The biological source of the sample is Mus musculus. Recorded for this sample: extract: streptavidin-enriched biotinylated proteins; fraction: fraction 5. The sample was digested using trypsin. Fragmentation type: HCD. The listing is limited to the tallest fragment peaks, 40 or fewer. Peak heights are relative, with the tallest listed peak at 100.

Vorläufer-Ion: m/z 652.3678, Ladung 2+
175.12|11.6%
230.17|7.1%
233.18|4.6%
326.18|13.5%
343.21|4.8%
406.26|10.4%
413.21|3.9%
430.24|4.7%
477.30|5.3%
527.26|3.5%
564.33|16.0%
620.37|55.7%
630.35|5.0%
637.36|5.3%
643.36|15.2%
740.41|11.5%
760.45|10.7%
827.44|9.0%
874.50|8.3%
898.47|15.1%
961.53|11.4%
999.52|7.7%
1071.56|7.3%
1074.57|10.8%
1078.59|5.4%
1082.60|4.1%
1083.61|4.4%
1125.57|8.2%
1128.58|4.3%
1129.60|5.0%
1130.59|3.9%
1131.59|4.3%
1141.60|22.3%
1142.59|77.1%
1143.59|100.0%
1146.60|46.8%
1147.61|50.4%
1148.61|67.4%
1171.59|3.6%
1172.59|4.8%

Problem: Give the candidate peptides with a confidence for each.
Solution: (tmtpro)-TASPVNSPAR
Confidence: 0.99

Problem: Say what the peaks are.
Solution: y1 at 175.12, y3 at 343.21, y4 at 430.24, y7 at 740.41, y8 at 827.44, y9 at 898.47, b1 at 406.26, b2 at 477.30, b3 at 564.33, b5 at 760.45, b6 at 874.50, b7 at 961.53, y3-NH3 at 326.18, y4-NH3 at 413.21, y5-NH3 at 527.26

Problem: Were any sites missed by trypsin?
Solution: Zero missed sites.

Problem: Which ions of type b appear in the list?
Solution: b1, b2, b3, b5, b6 and b7.